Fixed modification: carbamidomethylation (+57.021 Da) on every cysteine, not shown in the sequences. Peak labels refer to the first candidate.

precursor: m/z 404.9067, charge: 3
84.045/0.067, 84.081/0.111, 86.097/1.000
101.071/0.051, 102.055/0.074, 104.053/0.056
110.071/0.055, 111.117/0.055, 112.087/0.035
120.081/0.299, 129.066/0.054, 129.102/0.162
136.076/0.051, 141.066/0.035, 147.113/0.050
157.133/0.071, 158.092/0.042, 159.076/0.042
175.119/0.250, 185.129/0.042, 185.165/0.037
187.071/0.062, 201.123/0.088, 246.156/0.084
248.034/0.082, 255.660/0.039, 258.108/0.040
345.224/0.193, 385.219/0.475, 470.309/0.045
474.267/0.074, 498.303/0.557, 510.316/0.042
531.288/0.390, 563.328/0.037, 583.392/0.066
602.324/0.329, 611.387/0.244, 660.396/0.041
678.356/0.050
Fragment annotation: [(175.119, "y1"), (246.156, "y2"), (345.224, "y3"), (474.267, "y4"), (531.288, "y5"), (602.324, "y6"), (385.219, "b3"), (498.303, "b4"), (611.387, "b5"), (158.092, "y1-NH3"), (470.309, "a4"), (583.392, "a5"), (101.071, "internal AG-CO"), (129.066, "internal AG"), (157.133, "internal LA-CO"), (159.076, "internal GE-CO"), (185.129, "internal LA"), (187.071, "internal GE"), (258.108, "internal AGE"), (84.045, "imm E-H2O"), (86.097, "imm L/I"), (102.055, "imm E"), (112.087, "imm R-NH3")]
Candidates, best first:
1. RLDILAGEVAR - 0.99
Monoisotopic mass: 1211.6986 Da | Cleavages seen: 8 of 10 | Order not fixed by the main ion series: R1-D3

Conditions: The sample under study is from Moorella thermoacetica ATCC 39073. Proteins were proteolysed with trypsin. Recorded with HCD fragmentation (instrument: Exactive Plus).